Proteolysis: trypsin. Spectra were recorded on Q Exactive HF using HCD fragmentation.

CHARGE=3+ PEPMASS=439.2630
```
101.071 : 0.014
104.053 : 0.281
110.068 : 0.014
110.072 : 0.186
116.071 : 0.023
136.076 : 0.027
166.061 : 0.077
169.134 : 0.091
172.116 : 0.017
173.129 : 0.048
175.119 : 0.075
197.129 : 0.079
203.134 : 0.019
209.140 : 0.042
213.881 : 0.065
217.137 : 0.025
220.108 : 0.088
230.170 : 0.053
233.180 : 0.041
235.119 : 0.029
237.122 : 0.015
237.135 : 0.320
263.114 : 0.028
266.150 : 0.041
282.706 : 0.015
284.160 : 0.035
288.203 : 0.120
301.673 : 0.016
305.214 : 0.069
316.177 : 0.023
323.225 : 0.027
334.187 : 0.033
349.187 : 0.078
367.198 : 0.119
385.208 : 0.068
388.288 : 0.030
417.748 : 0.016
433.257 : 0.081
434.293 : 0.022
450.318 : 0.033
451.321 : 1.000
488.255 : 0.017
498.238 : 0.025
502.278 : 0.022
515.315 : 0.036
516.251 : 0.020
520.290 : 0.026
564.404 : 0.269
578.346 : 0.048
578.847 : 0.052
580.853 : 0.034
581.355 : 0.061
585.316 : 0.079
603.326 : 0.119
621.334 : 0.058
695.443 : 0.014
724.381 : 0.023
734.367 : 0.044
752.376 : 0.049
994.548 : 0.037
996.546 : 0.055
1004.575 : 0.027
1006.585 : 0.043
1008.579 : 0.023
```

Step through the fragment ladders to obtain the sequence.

The precursor ion at m/z 439.2630 carries charge 3+, so its neutral mass is 1314.767 Da.

Start at 19.018 (water plus a proton) and follow the y series from the C-terminus:
y1 451.321: +432.303 = K(+304.21)
y2 564.404: +113.083 = L/I
y3 695.443: +131.039 = M
Delta (MH+ - last y): 620.33 = a gap of unknown composition

b ladder, read from the N-terminal end, beginning with a proton (1.007):
b2 237.135: +236.128 = a gap (could be H + V, in either order)
b3 334.187: +97.052 = P
b4 433.257: +99.070 = V
b5 520.290: +87.033 = S
b6 621.334: +101.044 = T
b7 752.376: +131.042 = M
Subtract the last b ion from the whole peptide (MH+, less water): 545.39 = a gap (could be K(+304.21) + L/I, in either order)

That gives [236.128]PVSTMLK[TMTpro]; these steps do not settle the rest. Each L may be isoleucine.

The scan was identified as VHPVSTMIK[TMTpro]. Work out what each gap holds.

Gap 236.128 -> VH (236.127)
Its calculated mass is 1314.765 Da, and the precursor gives 1314.767.

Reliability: secure, 99%
Annotation:
y1: 451.32
b2: 237.14
Imm-M: 104.05
y2: 564.40
Imm-H: 110.07
b6-H2O: 603.33
int(PV-CO): 169.13
b4: 433.26
int(PV): 197.13
intact tag: 305.21
int(PVST): 385.21
b6: 621.33
b7: 752.38
b7-H2O: 734.37
a2: 209.14
int(PVS-H2O): 266.15
int(PVS): 284.16
b3: 334.19
int(HP): 235.12
b5: 520.29
a7: 724.38
b3-H2O: 316.18
b5-H2O: 502.28
y1-NH3: 434.29
int(PVSTM): 516.25
y2++: 282.71
y3: 695.44
b2-H2O++: 110.07